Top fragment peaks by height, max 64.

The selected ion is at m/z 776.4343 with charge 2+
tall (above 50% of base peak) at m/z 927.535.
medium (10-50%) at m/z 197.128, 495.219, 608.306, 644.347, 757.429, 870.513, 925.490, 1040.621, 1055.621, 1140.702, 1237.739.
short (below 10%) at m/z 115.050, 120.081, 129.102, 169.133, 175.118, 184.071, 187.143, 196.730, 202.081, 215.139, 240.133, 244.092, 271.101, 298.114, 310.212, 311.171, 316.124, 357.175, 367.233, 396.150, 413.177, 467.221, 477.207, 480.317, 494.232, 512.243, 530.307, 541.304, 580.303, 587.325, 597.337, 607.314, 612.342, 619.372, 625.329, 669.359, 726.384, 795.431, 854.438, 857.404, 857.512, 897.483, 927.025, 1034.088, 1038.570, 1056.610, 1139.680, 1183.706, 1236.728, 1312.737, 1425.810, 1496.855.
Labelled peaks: y1 = 175.12, y5 = 530.31, y6 = 587.33, y7 = 644.35, y8 = 757.43, y9 = 870.51, y10 = 927.54, y11 = 1040.62, y12 = 1139.68, y13 = 1236.73, b2 = 115.05, b3 = 202.08, b4 = 316.12, b5 = 413.18, b6 = 512.24, b7 = 625.33, b9 = 795.43, b3-H2O = 184.07, b4-H2O = 298.11, b5-NH3 = 396.15, b6-H2O = 494.23, b6-NH3 = 495.22, b7-H2O = 607.31, b7-NH3 = 608.31, a7 = 597.34, internal-PV-CO = 169.13, internal-PV = 197.13, internal-PVI = 310.21, internal-NPV = 311.17, internal-PVIG = 367.23, internal-PVIGL = 480.32
Candidates, best first:
  GGSNPVIGLLGGGQLGR, probability 99%
PTMs: none
Chemical formula: C66H114N22O21
Calculated mass: 1550.8529 Da
Share of listed intensity explained: 65%
Neutral mass: 1550.854 Da
Peptide ends: one end was not made by the enzyme
Order not shown by the fragments: G13-G16

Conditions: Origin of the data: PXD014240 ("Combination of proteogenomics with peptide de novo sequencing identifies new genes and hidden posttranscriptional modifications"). Organism: Sordaria macrospora. Experimental condition: strain: R19027 (wild type); genotype: wild type; genome: PRJNA391581; material: mycelium; time: 7 days; medium: BMM liquid medium; method: trypsin digestion, pH 8. The digestion used trypsin.